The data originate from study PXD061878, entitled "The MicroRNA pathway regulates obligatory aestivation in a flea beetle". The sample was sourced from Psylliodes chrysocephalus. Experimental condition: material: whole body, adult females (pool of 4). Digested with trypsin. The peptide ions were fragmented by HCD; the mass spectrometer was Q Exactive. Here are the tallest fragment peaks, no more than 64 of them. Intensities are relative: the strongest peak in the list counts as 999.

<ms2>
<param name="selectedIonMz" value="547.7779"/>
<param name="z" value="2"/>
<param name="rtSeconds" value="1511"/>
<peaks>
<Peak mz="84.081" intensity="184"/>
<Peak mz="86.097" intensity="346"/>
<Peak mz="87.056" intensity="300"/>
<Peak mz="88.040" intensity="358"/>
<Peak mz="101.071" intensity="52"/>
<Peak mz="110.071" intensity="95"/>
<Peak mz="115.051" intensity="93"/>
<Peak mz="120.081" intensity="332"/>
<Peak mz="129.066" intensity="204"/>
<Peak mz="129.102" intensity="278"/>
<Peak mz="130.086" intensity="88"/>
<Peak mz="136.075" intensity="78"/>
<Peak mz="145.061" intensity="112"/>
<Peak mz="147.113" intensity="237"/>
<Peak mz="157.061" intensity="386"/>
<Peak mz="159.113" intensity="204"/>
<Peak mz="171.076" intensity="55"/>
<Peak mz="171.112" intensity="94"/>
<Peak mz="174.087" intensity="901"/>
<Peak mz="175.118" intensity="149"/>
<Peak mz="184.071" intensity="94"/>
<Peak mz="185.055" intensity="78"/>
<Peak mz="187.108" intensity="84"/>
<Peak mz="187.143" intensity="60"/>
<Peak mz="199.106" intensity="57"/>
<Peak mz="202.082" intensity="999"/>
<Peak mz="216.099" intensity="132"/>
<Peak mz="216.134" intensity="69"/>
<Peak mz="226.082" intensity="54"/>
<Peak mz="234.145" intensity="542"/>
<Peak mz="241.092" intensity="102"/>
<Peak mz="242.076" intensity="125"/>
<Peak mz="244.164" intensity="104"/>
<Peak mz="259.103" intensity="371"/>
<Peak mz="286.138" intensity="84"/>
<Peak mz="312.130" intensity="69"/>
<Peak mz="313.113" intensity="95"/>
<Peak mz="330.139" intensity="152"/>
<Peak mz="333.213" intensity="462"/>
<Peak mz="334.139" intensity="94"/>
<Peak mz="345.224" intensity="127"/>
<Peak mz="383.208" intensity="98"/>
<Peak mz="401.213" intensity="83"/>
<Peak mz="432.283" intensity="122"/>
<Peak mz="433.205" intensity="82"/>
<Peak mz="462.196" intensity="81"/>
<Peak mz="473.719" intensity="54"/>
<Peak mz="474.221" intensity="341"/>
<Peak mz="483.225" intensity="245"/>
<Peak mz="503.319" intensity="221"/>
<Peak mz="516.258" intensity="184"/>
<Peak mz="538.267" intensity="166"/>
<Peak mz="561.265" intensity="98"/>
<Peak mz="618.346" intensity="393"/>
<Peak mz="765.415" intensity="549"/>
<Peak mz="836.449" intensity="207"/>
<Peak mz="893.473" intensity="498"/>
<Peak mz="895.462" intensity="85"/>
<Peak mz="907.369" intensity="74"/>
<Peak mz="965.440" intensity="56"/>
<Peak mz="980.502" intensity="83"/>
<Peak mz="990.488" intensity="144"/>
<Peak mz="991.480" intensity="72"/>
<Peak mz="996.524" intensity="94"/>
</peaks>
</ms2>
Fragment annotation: 147.113 -> y1 +K | 234.145 -> y2 +S | 333.213 -> y3 +V | 432.283 -> y4 +V | 503.319 -> y5 +A | 618.346 -> y6 +D | 765.415 -> y7 +F | 383.208 -> y7++ | 836.449 -> y8 +A | 893.473 -> y9 +G | 980.502 -> y10 +S | 202.082 -> b2 +NS | 259.103 -> b3 +G | 330.139 -> b4 +A | 129.102 -> y1-H2O | 130.086 -> y1-NH3 | 216.134 -> y2-H2O | 184.071 -> b2-H2O | 185.055 -> b2-NH3 | 241.092 -> b3-H2O | 242.076 -> b3-NH3 | 312.130 -> b4-H2O | 313.113 -> b4-NH3 | 87.056 -> a1 | 174.087 -> a2 | 101.071 -> internal GA-CO | 129.066 -> internal GA | 145.061 -> internal SG | 159.113 -> internal VS-CO | 171.112 -> internal AV | 187.108 -> internal VS | 216.099 -> internal SGA | 286.138 -> internal DAV | 334.139 -> internal AFD | 433.205 -> internal FDAV | 84.081 -> K-NH3 immonium | 88.040 -> D immonium | 120.081 -> F immonium
First choice: NSGAFDAVVSK (0.99)
Intensity explained: 73%
Backbone bonds with an ion: 10 of 10
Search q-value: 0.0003
Organism: Psylliodes chrysocephalus